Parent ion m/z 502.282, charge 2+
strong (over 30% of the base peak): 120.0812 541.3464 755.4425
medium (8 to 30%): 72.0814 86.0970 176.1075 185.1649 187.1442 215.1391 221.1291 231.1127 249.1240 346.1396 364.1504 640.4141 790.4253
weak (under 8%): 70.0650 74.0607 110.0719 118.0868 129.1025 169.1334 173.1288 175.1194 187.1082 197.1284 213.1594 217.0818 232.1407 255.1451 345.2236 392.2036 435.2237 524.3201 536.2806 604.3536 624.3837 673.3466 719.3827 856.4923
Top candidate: FTDVPVIGR
Certainty: firm, 99%
PTMs: none; Monoisotopic mass: 1002.5498 Da; Intensity explained: 77%; Protein: Solute carrier family 35 member E2B (SLC35E2B, P0CK96); Residues: 277-285; Neutral mass: 1002.549 Da; Residues the ladder does not order: P5-V6
Assigned peaks: P immonium 70.07, V immonium 72.08, T immonium 74.06, L/I immonium 86.10, F immonium 120.08, int VP-CO 169.13, y1 175.12, int VI-CO 185.16, int VP 197.13, int VI 213.16, int TD 217.08, a2 221.13, b2-H2O 231.11, y2 232.14, b2 249.12, y3 345.22, b3-H2O 346.14, b3 364.15, y5-NH3 524.32, y5 541.35, y6 640.41, y7 755.44, y8 856.49
Likely co-fragmented peptide: TLADLVHHV, charge 2, m/z 502.78; its peaks: y1 118.09, b2 215.14, y2 255.15, y3 392.20, y5 604.35, y6 719.38, y7 790.43

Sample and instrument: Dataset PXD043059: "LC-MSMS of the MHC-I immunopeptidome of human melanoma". Sample species: Homo sapiens. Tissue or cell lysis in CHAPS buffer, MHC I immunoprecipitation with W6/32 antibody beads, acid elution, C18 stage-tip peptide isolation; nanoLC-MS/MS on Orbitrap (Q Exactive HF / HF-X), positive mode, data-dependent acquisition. Enzyme: none (no digestion step).